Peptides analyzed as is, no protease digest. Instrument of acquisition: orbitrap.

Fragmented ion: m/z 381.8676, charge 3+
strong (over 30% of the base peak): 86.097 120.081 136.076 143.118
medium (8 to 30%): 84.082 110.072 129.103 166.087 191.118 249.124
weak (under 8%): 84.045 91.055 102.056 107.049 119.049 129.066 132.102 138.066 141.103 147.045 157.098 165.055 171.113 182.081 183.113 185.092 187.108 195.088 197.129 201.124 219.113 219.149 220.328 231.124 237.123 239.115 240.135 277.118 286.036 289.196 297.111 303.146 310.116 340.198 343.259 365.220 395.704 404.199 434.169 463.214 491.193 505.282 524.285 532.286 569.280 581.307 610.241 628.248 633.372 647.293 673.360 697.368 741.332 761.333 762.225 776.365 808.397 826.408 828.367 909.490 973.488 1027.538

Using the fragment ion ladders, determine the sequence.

Precursor neutral mass is 1142.581 Da (m/z 381.8676, charge state 3+).

The y series is read from the C-terminus and starts from water plus a proton (19.018):
y1 166.087: +147.069 = F
y2 237.123: +71.036 = A
y3 365.220: +128.097 = K
y5 569.280: +204.060 = possibly C + T, or G + M(+15.99)
y6 697.368: +128.088 = K
y7 826.408: +129.040 = E
y8 973.488: +147.080 = F
From the last y ion to the whole peptide (MH+): 170.10 = possibly A + V, or G + L/I

From these steps alone: <gap 170.10>FEK<gap 204.060>KAF.

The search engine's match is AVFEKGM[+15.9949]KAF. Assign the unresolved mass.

170.10: AV, 170.106 by calculation
204.060: GM[+15.9949], 204.057 by calculation
Its calculated mass is 1142.579 Da, and the precursor gives 1142.581.

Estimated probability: 99%
Peak assignments:
- Imm-E-H2O, 84.045
- Imm-K-NH3, 84.082
- Imm-E, 102.056
- Imm-F, 120.081
- a2, 143.118
- y1, 166.087
- b2, 171.113
- y3++, 183.113
- y2-H2O, 219.113
- y2, 237.123
- FE-CO internal, 249.124
- FE internal, 277.118
- y3, 365.220
- GM[+15.9949]KA internal, 404.199
- y5-CH4SO, 505.282
- y5, 569.280
- y6-CH4SO, 633.372
- y6, 697.368
- y7-H2O, 808.397
- y7, 826.408
- y8-CH4SO, 909.490
- y8, 973.488